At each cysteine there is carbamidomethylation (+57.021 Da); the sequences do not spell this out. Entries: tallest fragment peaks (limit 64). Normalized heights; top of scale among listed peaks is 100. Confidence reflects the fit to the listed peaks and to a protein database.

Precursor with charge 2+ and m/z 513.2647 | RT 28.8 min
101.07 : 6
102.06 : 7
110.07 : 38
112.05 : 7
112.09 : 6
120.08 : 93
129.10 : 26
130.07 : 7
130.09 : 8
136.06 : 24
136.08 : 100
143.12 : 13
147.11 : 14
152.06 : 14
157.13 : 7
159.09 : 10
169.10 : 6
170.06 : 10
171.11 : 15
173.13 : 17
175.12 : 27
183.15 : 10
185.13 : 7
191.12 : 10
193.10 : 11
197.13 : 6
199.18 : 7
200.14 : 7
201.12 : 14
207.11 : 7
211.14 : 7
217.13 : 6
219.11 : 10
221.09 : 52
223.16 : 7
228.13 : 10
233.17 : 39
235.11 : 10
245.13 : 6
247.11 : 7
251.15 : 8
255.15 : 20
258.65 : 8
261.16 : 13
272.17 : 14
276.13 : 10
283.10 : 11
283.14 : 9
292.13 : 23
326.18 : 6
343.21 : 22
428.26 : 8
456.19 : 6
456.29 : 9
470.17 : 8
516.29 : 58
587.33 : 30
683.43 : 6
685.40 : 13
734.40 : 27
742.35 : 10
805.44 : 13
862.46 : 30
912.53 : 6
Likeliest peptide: YGAFAPFPR
Confidence in the match: 99%
Not ruled out: none close
Mods: none
Monoisotopic mass: 1024.5131 Da
Mass error: +1.7 ppm
Bonds covered: 7 of 8
From protein: Geranylgeranyl transferase type-2 subunit beta (BET2, P20133)
Position in protein: 72-80
Order taken from the database: P6-F7
Annotation:
mz,ion
112.09,imm. R-NH3
120.08,imm. F
136.08,imm. Y
169.10,int AP
175.12,y1
191.12,int AF-CO
193.10,a2
217.13,int PF-CO
219.11,int AF
221.09,b2
245.13,int PF
255.15,y2-NH3
258.65,y4^2
272.17,y2
276.13,int GAF
292.13,b3
516.29,y4
587.33,y5
734.40,y6
805.44,y7
862.46,y8

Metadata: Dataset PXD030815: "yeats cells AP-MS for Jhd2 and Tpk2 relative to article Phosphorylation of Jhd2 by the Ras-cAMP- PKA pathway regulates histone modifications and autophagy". Taxonomy: Saccharomyces cerevisiae. Experimental condition: material: affinity-purified protein complexes from cell lysate; medium: YPD rich medium; time: grown to OD600 1.0; extract: anti-FLAG or IgG bead affinity purification, on-bead trypsin digest. The protease used was trypsin. Spectra were acquired by HCD fragmentation; the instrument was Q Exactive HF.